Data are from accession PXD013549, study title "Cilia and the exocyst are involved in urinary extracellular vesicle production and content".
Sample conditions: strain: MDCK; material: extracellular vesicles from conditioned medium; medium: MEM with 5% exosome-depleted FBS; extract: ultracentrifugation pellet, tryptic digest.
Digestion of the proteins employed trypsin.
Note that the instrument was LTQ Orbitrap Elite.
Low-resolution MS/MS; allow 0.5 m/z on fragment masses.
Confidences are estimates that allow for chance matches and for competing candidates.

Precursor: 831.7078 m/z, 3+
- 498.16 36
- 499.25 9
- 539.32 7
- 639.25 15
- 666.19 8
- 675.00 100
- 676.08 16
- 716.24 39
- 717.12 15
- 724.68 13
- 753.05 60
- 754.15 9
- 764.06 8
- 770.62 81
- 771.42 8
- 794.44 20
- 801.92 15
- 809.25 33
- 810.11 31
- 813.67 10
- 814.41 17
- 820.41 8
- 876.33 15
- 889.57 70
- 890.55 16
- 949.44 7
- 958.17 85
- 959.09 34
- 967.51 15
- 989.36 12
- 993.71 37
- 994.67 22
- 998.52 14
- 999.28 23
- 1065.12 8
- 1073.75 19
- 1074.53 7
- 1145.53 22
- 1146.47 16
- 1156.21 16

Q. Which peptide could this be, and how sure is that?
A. {"LAYC[Carbamidomethyl]AHC[Carbamidomethyl]LGVPGARPC[Carbamidomethyl]PDYC[Carbamidomethyl]R": "very strong, 99%"}

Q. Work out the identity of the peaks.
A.
mz,ion
498.16,y3
499.25,y3 M+1
639.25,y16^3
675.00,y11^2
716.24,b6 or y18^3
724.68,y12^2
753.05,y13^2
764.06,b14^2
770.62,y19^3
809.25,y14^2
876.33,b7
889.57,y15^2
958.17,y16^2
967.51,y7
989.36,b8
993.71,y17^2
998.52,b18^2
1073.75,y18^2
1145.53,b10
1146.47,b10 M+1